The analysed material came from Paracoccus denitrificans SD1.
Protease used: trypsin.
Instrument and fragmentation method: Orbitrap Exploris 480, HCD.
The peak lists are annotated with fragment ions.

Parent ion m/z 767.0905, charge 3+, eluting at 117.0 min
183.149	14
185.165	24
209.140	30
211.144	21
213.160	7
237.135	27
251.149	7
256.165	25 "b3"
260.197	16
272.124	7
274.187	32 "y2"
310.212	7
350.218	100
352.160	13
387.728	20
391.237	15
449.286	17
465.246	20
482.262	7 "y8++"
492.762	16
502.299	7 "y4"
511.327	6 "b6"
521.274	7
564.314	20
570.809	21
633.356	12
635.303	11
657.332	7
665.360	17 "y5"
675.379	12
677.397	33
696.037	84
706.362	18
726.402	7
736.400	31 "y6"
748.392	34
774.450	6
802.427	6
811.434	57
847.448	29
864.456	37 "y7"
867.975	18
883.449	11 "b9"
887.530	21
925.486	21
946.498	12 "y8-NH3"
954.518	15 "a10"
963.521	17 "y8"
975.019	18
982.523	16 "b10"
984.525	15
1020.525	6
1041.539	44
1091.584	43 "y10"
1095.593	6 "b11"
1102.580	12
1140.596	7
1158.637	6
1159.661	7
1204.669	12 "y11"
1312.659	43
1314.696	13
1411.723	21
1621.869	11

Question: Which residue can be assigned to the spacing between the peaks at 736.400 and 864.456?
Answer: Subtraction gives 128.056, which matches the residue mass of glutamine (Q) (128.059).

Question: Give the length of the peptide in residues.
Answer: It contains 22 residues.

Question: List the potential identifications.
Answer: AALVGVEQDVLLGAVQAYLDVR
Estimated confidence: confident
Next best: nothing close
Further peaks fit a co-eluting peptide: VIHVDLPIVGDVGHVLEDMLK, charge 3, m/z 766.75; its peaks: 213.16: b2; 260.20: y2; 350.22: b3; 391.24: y3; 449.29: b4; 564.31: b5; 635.30: y5; 677.40: b6; 748.39: y6; 774.45: b7; 887.53: b8; 1041.54: y9; 1312.66: y12; 1411.72: y13; 1621.87: y15